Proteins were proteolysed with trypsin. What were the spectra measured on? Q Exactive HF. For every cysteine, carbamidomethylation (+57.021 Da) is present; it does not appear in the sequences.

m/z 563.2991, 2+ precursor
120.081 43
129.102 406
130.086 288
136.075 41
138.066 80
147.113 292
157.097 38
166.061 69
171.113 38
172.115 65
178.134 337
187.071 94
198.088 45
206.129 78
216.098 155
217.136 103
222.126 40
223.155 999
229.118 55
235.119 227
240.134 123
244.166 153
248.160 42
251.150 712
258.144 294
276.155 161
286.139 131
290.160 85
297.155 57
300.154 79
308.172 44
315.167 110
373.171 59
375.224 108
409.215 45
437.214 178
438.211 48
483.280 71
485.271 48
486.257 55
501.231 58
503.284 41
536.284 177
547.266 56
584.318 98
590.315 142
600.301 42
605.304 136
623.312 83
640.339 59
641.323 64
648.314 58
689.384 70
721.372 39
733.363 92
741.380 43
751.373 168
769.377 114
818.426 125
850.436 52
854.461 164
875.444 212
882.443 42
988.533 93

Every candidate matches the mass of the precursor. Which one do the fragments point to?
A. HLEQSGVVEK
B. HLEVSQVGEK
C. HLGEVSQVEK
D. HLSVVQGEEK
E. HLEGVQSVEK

C, HLGEVSQVEK.

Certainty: confident
Interpreted peaks: y1 = 147.113 | y2 = 276.155 | y3 = 375.224 | y4 = 503.284 | y5 = 590.315 | y6 = 689.384 | y7 = 818.426 | y8 = 875.444 | y9 = 988.533 | b2 = 251.150 | b3 = 308.172 | b4 = 437.214 | b5 = 536.284 | b6 = 623.312 | b7 = 751.373 | b8 = 850.436 | y1-H2O = 129.102 | y1-NH3 = 130.086 | y2-H2O = 258.144 | y4-H2O = 485.271 | y4-NH3 = 486.257 | b3-H2O = 290.160 | b6-H2O = 605.304 | b7-H2O = 733.363 | a2 = 223.155 | int(LG) = 171.113 | int(GE) = 187.071 | int(SQ-H2O) = 198.088 | int(SQ) = 216.098 | int(EV) = 229.118 | int(GEV) = 286.139 | int(VSQ-H2O) = 297.155 | int(LGE) = 300.154 | int(VSQ) = 315.167 | int(GEVS) = 373.171